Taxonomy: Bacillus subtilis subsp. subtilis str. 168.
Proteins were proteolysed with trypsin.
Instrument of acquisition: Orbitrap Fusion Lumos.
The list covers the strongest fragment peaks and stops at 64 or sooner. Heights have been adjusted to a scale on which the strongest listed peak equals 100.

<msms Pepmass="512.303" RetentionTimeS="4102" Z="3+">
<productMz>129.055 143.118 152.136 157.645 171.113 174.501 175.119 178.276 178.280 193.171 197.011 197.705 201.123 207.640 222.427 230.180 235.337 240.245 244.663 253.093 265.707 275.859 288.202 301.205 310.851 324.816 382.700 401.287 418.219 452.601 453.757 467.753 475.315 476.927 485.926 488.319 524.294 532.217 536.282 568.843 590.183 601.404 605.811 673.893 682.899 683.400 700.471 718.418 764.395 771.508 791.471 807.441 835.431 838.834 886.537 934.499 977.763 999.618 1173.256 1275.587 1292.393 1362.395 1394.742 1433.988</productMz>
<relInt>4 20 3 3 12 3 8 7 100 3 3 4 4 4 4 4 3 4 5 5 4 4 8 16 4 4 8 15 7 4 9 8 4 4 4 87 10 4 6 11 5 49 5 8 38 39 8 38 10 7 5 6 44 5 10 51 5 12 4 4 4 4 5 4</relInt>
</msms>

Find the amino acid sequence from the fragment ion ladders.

Precursor m/z 512.303 at 3+ works out to 1533.887 Da neutral mass.

y ladder (C-terminus first), start = water + proton (19.018):
y1 175.119: +156.101 = R
y2 288.202: +113.083 = L/I
y3 401.287: +113.085 = L/I
y4 488.319: +87.032 = S
y5 601.404: +113.085 = L/I
y6 700.471: +99.067 = V
y7 771.508: +71.037 = A
y8 886.537: +115.029 = D
y9 999.618: +113.081 = L/I
MH+ exceeds the last y ion by 535.28, corresponding to a stretch that the mass alone does not identify

From the N-terminus, the b series, with one proton (1.007) as its origin:
b2 171.113: +170.106 = a gap (could be A + V, or G + L/I, in either order)
b(n) 536.282: +365.169 = a stretch that the mass alone does not identify
b(n) 764.395: +228.113 = a gap (could be D + L/I, or E + V, or M + P, in either order)
b(n) 835.431: +71.036 = A
b(n) 934.499: +99.068 = V

What the steps support is {170.106}{365.169}LDAVLSLLR; they leave the rest open. Read L as L or I.

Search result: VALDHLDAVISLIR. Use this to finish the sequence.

170.106 Da is VA, whose residues add up to 170.106.
365.169 Da is LDH, whose residues add up to 365.170.
Its calculated mass is 1533.888 Da, and the precursor gives 1533.887.

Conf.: 0.99
Matched peaks:
- 488.319: y4
- 934.499: b9
- 601.404: y5
- 835.431: b8
- 683.400: y12++ M+1
- 682.899: y12++
- 718.418: y13++
- 143.118: a2
- 301.205: y5++
- 401.287: y3
- 999.618: y9
- 171.113: b2
- 568.843: y10++
- 886.537: y8
- 524.294: b10++
- 764.395: b7
- 467.753: b9++
- 673.893: y12-H2O++
- 382.700: b7++
- 288.202: y2
- 175.119: y1
- 700.471: y6
- 418.219: b8++
- 771.508: y7
- 536.282: b5
- 807.441: a8
- 244.663: y4++
- 253.093: internal-DH
- 201.123: internal-IS